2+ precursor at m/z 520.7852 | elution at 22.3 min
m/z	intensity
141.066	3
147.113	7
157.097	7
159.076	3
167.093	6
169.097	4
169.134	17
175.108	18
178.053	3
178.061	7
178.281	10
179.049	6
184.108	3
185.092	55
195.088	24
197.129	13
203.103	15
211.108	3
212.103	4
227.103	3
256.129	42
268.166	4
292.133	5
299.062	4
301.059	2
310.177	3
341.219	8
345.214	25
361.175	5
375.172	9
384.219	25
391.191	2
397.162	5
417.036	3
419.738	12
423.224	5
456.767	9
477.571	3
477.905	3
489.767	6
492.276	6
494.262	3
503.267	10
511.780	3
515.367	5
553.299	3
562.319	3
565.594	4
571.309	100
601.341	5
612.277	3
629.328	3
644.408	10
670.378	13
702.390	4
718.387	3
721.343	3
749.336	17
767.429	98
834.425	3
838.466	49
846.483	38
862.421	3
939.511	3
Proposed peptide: TTAPVPEPTK (99%)
PTMs: none
Calculated mass: 1039.5550 Da
Precursor mass error: +0.8 ppm
Intensity explained: 66%
Protein match: Zinc finger CCCH domain-containing protein 18 (ZC3H18, Q86VM9)
Position in protein: 652-661
Species: Homo sapiens
Measured neutral mass: 1039.556 Da
Residues the ladder does not order: P6-E7, P8-T9
Labelled peaks: 571.309 = y5, 767.429 = y7, 185.092 = b2-H2O, 838.466 = y8, 256.129 = b3-H2O, 345.214 = y3, 384.219 = y7^2+, 175.108 = a2, 169.134 = int. PV-CO, 203.103 = b2, 197.129 = int. PV, 670.378 = y6, 419.738 = y8^2+, 147.113 = y1, 423.224 = int. PVPE, 268.166 = int. APV, 169.097 = int. AP, 511.780 = precursor-H2O^2+, 227.103 = int. PE, 553.299 = y5-H2O, 939.511 = y9

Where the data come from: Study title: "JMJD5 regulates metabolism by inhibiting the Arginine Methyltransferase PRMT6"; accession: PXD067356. Organisms in this study: Homo sapiens and Mus musculus. The sample: genotype: JMJD5 catalytically dead mutant. The proteins underwent trypsin digestion. Instrument: Orbitrap Fusion Lumos, HCD.